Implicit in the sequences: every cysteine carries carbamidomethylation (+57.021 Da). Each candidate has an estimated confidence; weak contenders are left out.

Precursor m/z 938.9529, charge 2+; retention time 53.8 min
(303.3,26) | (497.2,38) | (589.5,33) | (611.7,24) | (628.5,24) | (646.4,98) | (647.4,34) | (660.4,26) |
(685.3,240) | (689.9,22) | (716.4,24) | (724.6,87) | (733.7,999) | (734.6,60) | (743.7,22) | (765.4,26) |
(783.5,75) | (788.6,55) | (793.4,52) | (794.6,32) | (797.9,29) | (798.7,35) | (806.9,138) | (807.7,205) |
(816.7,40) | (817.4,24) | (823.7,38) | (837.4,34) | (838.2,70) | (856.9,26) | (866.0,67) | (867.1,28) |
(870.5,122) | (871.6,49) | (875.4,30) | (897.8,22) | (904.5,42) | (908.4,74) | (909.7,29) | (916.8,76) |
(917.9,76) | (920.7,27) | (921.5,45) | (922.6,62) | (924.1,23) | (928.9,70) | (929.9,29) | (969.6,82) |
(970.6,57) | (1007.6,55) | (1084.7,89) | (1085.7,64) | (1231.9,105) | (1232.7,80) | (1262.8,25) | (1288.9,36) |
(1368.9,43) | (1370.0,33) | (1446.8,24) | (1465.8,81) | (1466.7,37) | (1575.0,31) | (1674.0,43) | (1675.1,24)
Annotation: 303.3 = y3, 589.5 = y6, 646.4 = b5 or y7, 685.3 = y13++, 733.7 = y14++, 783.5 = y8, 793.4 = b6, 794.6 = b6 isotope, 806.9 = y15++, 870.5 = y9, 871.6 = y9 isotope, 908.4 = b7, 969.6 = y10, 970.6 = y10 isotope, 1007.6 = b8, 1084.7 = y11, 1085.7 = y11 isotope, 1231.9 = y12, 1232.7 = y12 isotope, 1368.9 = y13, 1370.0 = y13 isotope, 1446.8 = b13, 1465.8 = y14, 1466.7 = y14 isotope, 1674.0 = b15, 1675.1 = b15 isotope
Plausible peptides: {"TYFPHFDVSHGSAQVKG": "99%"}
Modified residues: none; Elemental formula: C86H121N23O25; Theoretical neutral mass: 1875.8904 Da; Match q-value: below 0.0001; Order not fixed by the main ion series: T1-Y2, H10-G11, S12-A13, K16-G17

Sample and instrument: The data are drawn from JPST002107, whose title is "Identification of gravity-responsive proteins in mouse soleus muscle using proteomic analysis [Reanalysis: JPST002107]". The specimen is from Mus musculus. Experimental condition: strain: C57BL/6J; material: soleus muscle; treatment: hypergravity. Peptides were produced with trypsin as the protease. Measured on LTQ Orbitrap Elite. Fragment masses are of low resolution, good to about 0.5 m/z.